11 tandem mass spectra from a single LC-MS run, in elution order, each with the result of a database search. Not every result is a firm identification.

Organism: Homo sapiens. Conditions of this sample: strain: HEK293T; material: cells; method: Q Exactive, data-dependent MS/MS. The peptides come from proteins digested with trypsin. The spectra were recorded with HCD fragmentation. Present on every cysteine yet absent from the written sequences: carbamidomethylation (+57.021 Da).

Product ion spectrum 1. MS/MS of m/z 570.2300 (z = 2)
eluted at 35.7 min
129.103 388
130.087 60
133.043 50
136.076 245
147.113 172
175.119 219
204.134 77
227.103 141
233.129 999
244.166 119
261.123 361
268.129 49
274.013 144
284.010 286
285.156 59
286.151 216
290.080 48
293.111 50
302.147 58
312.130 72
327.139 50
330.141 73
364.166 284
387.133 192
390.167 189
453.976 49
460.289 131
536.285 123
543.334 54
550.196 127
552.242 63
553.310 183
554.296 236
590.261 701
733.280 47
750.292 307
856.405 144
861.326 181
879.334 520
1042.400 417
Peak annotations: 147.113 = y1 | 204.134 = y2 | 364.166 = y3 | 590.261 = y5 | 750.292 = y6 | 879.334 = y7 | 1042.400 = y8 | 261.123 = b2 | 390.167 = b3 | 550.196 = b4 | 129.103 = y1-H2O | 130.087 = y1-NH3 | 861.326 = y7-H2O | 233.129 = a2 | 227.103 = internal PE | 290.080 = internal EC | 387.133 = internal ECP | 133.043 = imm C(cam) | 136.076 = imm Y
Proposed peptide: PYECPECGK (0.99)
Intensity explained: 69%
Precursor neutral mass: 1138.445 Da
Order taken from the database: P5-E6

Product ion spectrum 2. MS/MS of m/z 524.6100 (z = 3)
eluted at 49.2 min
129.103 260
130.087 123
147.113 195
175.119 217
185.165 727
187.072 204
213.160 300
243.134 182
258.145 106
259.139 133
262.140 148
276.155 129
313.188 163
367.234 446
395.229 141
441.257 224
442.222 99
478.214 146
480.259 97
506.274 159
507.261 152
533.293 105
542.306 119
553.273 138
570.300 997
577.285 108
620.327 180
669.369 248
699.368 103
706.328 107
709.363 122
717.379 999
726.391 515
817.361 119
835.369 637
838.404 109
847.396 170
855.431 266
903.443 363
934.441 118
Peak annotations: 147.113 = y1 | 276.155 = y2 | 533.293 = y4 | 620.327 = y5 | 717.379 = y6 | 903.443 = y8 | 441.257 = b3 | 570.300 = b4 | 669.369 = b5 | 726.391 = b6 | 855.431 = b7 | 129.103 = y1-H2O | 130.087 = y1-NH3 | 258.145 = y2-H2O | 699.368 = y6-H2O | 553.273 = b4-NH3 | 709.363 = b6-NH3 | 838.404 = b7-NH3 | 542.306 = a4 | 187.072 = internal GE | 313.188 = internal PSK
Proposed peptide: [Carbamyl]-RIQEVGEPSKEEK (0.90)
Intensity explained: 57%
Precursor neutral mass: 1570.808 Da
Order taken from the database: R1-Q3, K10-E11
Looks chimeric with: LVEEVTDDK, charge 2, m/z 524.26; its peaks: 213.160 = b2 | 262.140 = y2 | 478.214 = y4 | 577.285 = y5 | 706.328 = y6 | 835.369 = y7 | 934.441 = y8

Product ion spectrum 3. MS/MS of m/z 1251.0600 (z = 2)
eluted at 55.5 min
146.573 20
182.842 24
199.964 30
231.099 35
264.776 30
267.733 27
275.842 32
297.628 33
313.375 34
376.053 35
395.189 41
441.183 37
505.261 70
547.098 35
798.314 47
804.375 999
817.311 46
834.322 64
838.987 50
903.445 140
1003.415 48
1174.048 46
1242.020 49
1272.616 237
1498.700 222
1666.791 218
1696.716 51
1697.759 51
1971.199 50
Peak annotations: 505.261 = y5 | 804.375 = y8 | 903.445 = y9 | 1272.616 = y13 | 1498.700 = y15 | 1666.791 = y17 | 834.322 = b8 | 231.099 = internal TE
Proposed peptide: QENSSNSSPAPEPNSAVPSDGTEAK via the M+1 peak (0.90)
Intensity explained: 71%
Precursor neutral mass: 2500.105 Da (M+1 peak)
Order taken from the database: Q1-S8, P9-A10, P11-E12, P13-A16, P18-D20, G21-K25

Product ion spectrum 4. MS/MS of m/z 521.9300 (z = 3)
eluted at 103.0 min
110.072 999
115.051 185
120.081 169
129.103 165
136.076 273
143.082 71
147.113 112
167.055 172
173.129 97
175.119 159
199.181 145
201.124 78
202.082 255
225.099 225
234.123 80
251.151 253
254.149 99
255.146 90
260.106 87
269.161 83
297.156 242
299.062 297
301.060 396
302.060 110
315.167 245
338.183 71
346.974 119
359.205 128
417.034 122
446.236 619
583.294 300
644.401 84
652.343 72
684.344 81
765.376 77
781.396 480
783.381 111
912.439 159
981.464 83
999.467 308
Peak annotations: 175.119 = y1 | 359.205 = y3 | 446.236 = y4 | 583.294 = y5 | 684.344 = y6 | 781.396 = y7 | 912.439 = y8 | 999.467 = y9 | 115.051 = b1 | 202.082 = b2 | 315.167 = b3 | 652.343 = b6 | 783.381 = b7 | 255.146 = y2-NH3 | 297.156 = b3-H2O | 765.376 = b7-H2O | 173.129 = internal SL-CO | 201.124 = internal SL | 225.099 = internal HS | 251.151 = internal LH | 338.183 = internal LHS | 110.072 = imm H
Proposed peptide: [Carbamyl]-ASLLHSMPTHSSPR (0.99)
Intensity explained: 66%
Precursor neutral mass: 1562.768 Da
Order taken from the database: L4-H5, S12-P13

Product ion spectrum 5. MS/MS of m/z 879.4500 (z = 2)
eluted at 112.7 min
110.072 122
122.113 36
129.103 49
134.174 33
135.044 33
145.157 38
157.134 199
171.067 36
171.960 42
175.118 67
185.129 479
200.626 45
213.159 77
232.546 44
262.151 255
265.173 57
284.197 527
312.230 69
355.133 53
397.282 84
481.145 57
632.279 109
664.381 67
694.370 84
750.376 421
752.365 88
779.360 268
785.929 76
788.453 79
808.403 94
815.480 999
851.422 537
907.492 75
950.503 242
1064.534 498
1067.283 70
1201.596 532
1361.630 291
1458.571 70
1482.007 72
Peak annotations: 175.118 = y1 | 262.151 = y2 | 750.376 = y6 | 851.422 = y7 | 950.503 = y8 | 1064.534 = y9 | 1201.596 = y10 | 1361.630 = y11 | 185.129 = b2 | 284.197 = b3 | 397.282 = b4 | 694.370 = b6 | 808.403 = b7 | 907.492 = b8 | 157.134 = a2 | 213.159 = internal IV | 110.072 = imm H
Proposed peptide: AIVLCHNVTPVYESR (0.90)
Intensity explained: 65%
Precursor neutral mass: 1756.885 Da
Order taken from the database: A1-I2, P10-E13

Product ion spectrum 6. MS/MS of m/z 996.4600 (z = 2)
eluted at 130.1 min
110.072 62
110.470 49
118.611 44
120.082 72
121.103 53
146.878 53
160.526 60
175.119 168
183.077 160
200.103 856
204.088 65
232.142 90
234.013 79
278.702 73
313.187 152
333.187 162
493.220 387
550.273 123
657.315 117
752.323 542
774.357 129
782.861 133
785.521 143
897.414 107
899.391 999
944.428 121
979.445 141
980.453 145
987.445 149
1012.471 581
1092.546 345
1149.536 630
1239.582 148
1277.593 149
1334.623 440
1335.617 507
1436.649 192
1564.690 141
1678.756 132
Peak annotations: 175.119 = y1 | 333.187 = y3 | 493.220 = y4 | 752.323 = y6 | 899.391 = y7 | 1012.471 = y8 | 1149.536 = y9 | 1335.617 = y11 | 1436.649 = y12 | 1564.690 = y13 | 782.861 = y13(2+) | 200.103 = b2 | 313.187 = b3 | 657.315 = b6 | 980.453 = b9 | 183.077 = b2-NH3 | 987.445 = precursor-H2O(2+) | 110.072 = imm H | 120.082 = imm F
Proposed peptide: AQLDQTGQ[Deamidated]HLFCVCGTR (0.70); else AQLDQ[Deamidated]TGQHLFCVCGTR (0.20); else AQLDQTGQHLFCVCGTR via the M+1 peak (0.10)
Precursor neutral mass: 1990.905 Da

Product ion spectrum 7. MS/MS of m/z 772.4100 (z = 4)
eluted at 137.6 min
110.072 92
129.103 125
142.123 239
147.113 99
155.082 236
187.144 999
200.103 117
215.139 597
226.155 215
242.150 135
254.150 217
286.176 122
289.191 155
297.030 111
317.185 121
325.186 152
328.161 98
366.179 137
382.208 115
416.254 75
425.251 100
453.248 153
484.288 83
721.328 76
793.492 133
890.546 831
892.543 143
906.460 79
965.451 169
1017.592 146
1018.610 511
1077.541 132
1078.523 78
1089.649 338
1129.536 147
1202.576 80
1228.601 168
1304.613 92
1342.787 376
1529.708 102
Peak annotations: 147.113 = y1 | 484.288 = y4 | 793.492 = y7 | 890.546 = y8 | 1018.610 = y10 | 1089.649 = y11 | 1342.787 = y14 | 215.139 = b2 | 286.176 = b3 | 129.103 = y1-H2O | 187.144 = a2 | 155.082 = internal PG | 200.103 = internal QA | 242.150 = internal LQ | 254.150 = internal PGV | 325.186 = internal PGVA | 328.161 = internal QAQ | 382.208 = internal QPGV | 453.248 = internal PGVAGA | 110.072 = imm H
Proposed peptide: TLATCAAGSRGDAALQAQPGVAGAPPVLHSIK via the M+1 peak (0.65); else TLATCAAGSRGDAALQ[Deamidated]AQPGVAGAPPVLHSIK (0.15); else TLATCAAGSRGDAALQAQ[Deamidated]PGVAGAPPVLHSIK (0.10)
Precursor neutral mass: 3085.611 Da (M+1 peak)

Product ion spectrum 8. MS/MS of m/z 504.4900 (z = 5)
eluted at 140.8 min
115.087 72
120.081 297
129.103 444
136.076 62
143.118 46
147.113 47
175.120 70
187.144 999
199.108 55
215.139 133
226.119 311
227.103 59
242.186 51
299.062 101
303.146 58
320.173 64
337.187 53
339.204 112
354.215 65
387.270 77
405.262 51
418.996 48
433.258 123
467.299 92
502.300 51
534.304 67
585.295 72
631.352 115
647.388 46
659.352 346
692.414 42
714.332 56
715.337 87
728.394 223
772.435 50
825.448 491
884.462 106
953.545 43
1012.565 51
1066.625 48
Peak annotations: 175.120 = y1 | 387.270 = y3 | 502.300 = y4 | 728.394 = y6 | 825.448 = y7 | 953.545 = y8 | 1066.625 = y9 | 215.139 = b2 | 534.304 = b4 | 647.388 = b5 | 187.144 = a2 | 199.108 = internal PE-CO | 226.119 = internal PQ | 227.103 = internal PE | 242.186 = internal LK | 320.173 = internal YR | 339.204 = internal PQL | 354.215 = internal PQK | 433.258 = internal LYR | 467.299 = internal KPQL | 692.414 = internal PQKPQL | 136.076 = imm Y
Proposed peptide: TLYRIPEPQKPQLKPPEDIVR via the M+1 peak (0.90)
Intensity explained: 61%
Precursor neutral mass: 2517.414 Da (M+1 peak)
Order taken from the database: T1-L2, Y3-R4, P6-Q12, P16-E17, I19-V20

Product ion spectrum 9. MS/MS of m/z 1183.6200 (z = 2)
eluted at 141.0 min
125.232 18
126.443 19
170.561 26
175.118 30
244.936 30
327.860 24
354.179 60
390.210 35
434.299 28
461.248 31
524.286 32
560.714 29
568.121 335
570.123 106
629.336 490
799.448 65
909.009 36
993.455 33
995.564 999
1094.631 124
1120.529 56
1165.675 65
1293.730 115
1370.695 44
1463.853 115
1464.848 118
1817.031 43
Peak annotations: 175.118 = y1 | 390.210 = y3 | 461.248 = y4 | 629.336 = y6 | 799.448 = y8 | 995.564 = y10 | 1094.631 = y11 | 1165.675 = y12 | 1293.730 = y13 | 1463.853 = y15 | 1817.031 = y18 | 909.009 = y18(2+) | 1370.695 = b13 | 354.179 = internal PQQ | 524.286 = internal PQQGL | 1464.848 = y15 13C
Proposed peptide: VTTSCPQQGLQAVPVGIPAASQR via the M+1 peak (0.90)
Intensity explained: 77%
Precursor neutral mass: 2365.225 Da (M+1 peak)
Order taken from the database: V1-C5, P6-Q8, G9-L10, P14-V15, G16-I17, P18-A19, S21-Q22

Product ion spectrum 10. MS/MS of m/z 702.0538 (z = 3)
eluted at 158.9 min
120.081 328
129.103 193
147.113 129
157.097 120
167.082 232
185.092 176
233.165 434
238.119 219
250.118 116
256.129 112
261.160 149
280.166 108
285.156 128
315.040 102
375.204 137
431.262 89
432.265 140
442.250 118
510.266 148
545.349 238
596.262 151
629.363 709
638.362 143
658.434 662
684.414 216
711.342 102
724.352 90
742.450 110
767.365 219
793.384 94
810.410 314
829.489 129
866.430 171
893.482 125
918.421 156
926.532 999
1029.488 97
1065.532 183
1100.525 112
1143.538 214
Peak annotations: 147.113 = y1 | 629.363 = y7 | 742.450 = y8 | 926.532 = y10 | 711.342 = b6 | 810.410 = b7 | 1065.532 = b10 | 129.103 = y1-H2O | 793.384 = b7-NH3 | 238.119 = internal PSA-H2O | 256.129 = internal PSA | 285.156 = internal ANV | 510.266 = internal PQANV
Proposed peptide: [Carbamyl]-EKPQANVPSALPSLPAGSGLK (0.90)
Intensity explained: 41%
Precursor neutral mass: 2103.140 Da
Order taken from the database: E1-N6, P8-A10, P12-S13, P15-L20

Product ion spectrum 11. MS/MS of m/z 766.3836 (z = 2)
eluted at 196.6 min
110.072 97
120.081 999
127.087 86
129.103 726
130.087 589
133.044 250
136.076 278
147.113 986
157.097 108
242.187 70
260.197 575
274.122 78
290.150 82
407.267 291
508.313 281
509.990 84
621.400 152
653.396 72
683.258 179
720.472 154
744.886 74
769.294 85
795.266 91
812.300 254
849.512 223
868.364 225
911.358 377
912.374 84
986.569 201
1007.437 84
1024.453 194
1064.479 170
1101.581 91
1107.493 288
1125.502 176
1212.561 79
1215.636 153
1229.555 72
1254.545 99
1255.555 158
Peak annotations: 147.113 = y1 | 260.197 = y2 | 407.267 = y3 | 508.313 = y4 | 621.400 = y5 | 720.472 = y6 | 849.512 = y7 | 986.569 = y8 | 1215.636 = y10 | 157.097 = b1 | 683.258 = b5 | 812.300 = b6 | 1024.453 = b8 | 1125.502 = b9 | 130.087 = y1-NH3 | 242.187 = y2-H2O | 795.266 = b6-NH3 | 1007.437 = b8-NH3 | 1107.493 = b9-H2O | 1254.545 = b10-H2O | 1255.555 = b10-NH3 | 129.103 = a1 | 110.072 = imm H | 120.081 = imm F | 133.044 = imm C(cam)
Proposed peptide: [Carbamyl]-LCNDHEVLTFIK (0.99)
Intensity explained: 79%
Precursor neutral mass: 1530.753 Da
Order taken from the database: N3-D4